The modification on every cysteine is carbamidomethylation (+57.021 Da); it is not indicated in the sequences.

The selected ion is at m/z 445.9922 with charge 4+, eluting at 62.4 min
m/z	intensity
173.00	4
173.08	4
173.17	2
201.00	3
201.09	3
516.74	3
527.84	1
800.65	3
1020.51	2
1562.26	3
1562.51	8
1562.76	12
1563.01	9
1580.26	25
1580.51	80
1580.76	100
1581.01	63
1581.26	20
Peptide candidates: {"SLPHVNIGTIGHVDHGK": "60%"}
Peak annotations: {"173.00": "a(2)", "201.00": "b(2)", "516.74": "b(10)^2+", "1020.51": "y(10)", "1562.76": "y(15)-18", "1580.76": "y(15)"}

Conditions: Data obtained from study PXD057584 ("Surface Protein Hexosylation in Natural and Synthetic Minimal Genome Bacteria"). The study's record names Mycoplasmoides genitalium G37 and Mycoplasma mycoides subsp. capri str. GM12. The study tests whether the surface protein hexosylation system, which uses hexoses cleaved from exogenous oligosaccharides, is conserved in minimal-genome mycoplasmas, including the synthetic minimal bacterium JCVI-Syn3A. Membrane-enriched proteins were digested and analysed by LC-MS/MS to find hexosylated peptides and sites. Recorded for this sample: strain: JCVI-Syn3A; material: membrane-enriched cell fraction; genotype: synthetic minimal genome; medium: SP4 medium with 3 mg/mL maltose; time: stationary phase; extract: trypsin/Lys-C digest, C18 cleanup. Proteolysis: trypsin. The measurements were made on LTQ Orbitrap Velos Pro. Fragment m/z values are accurate only to about 0.5.